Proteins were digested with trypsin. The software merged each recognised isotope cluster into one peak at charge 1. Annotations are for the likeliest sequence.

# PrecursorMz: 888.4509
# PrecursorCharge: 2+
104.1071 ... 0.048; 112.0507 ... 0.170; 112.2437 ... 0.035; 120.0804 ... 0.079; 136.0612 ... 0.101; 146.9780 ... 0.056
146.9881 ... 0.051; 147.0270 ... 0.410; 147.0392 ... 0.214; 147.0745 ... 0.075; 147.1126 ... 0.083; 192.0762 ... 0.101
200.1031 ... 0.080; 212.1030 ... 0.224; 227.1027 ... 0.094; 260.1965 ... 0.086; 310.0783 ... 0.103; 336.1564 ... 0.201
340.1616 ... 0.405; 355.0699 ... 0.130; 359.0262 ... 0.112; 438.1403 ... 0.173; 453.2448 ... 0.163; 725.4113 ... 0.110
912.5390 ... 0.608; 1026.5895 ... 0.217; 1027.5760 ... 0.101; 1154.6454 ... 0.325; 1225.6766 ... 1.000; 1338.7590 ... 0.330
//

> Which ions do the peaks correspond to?
147.11 y1
200.10 internal-AQ
212.10 b3-H3PO4
227.10 internal-PE
260.20 y2
310.08 b3
340.16 b4-H3PO4
438.14 b4
453.24 b5-H3PO4
912.54 y8
1026.59 y9
1154.65 y10
1225.68 y11
1338.76 y12

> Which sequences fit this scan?
1) S(+79.97)AAQIAQNPELLAELK (prob. 99%)

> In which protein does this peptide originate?
ZZ-type domain-containing protein (A0A913X9F1), residues 539 to 554.